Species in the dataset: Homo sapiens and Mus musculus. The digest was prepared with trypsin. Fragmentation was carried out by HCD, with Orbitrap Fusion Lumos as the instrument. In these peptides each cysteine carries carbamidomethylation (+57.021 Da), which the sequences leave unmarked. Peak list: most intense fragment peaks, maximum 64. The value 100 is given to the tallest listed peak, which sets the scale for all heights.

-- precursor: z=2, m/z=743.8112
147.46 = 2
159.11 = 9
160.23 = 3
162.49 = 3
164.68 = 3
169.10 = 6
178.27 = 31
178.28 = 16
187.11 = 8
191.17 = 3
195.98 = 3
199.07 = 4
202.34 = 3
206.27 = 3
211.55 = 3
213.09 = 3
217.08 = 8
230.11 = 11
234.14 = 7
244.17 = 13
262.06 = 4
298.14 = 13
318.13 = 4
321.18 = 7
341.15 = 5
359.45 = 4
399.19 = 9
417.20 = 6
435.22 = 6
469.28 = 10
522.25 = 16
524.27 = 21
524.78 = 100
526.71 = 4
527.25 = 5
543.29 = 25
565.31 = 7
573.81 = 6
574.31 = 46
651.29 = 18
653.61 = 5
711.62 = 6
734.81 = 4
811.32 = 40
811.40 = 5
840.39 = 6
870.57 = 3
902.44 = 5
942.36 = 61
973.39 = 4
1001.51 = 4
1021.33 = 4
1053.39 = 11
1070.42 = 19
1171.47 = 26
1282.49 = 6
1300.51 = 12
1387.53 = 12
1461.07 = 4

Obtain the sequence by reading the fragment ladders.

Precursor at m/z 743.8112 and 2+, hence neutral mass 1485.608 Da.

Here is the y series, read from the C-terminus and starting from water plus a proton (19.018):
y2 234.14: +215.12 = maybe K + S; order not shown
y3 321.18: +87.04 = S
y4 435.22: +114.04 = N
y5 522.25: +87.03 = S
y6 651.29: +129.04 = E
y7 811.32: +160.03 = C(+57.02)
y8 942.36: +131.04 = M
y9 1070.42: +128.06 = Q
y10 1171.47: +101.05 = T
y11 1300.51: +129.04 = E
y12 1387.53: +87.02 = S
The last y ion falls 99.09 short of MH+, which corresponds to V

b ladder as read from the N-terminus, with a proton (1.007) as the base:
b2 187.11: +186.10 = maybe S + V; order not shown
b4 417.20: +230.09 = maybe E + T, or M + V; order not shown

Combined: VSETQMCESNS<215.12>. These steps give only the mass of each gap.

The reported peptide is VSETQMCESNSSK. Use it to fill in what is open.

The gap of 215.12 is SK, calculated 215.127.
Whole peptide: calculated 1485.608 Da, measured 1485.608.

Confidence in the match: 0.99
Peak annotations:
m/z 159.11: a(2)
m/z 169.10: b(2)-18
m/z 187.11: b(2)
m/z 199.07: internal SE-18
m/z 217.08: internal SE
m/z 230.11: internal TQ
m/z 234.14: y(2)
m/z 298.14: b(3)-18
m/z 318.13: internal SET
m/z 321.18: y(3)
m/z 399.19: b(4)-18
m/z 417.20: b(4)
m/z 435.22: y(4)
m/z 522.25: y(5)
m/z 526.71: y(9)-18^2
m/z 527.25: b(5)-18
m/z 651.29: y(6)
m/z 734.81: precursor-18^2
m/z 811.32: y(7)
m/z 942.36: y(8)
m/z 1053.39: y(9)-17
m/z 1070.42: y(9)
m/z 1171.47: y(10)
m/z 1300.51: y(11)
m/z 1387.53: y(12)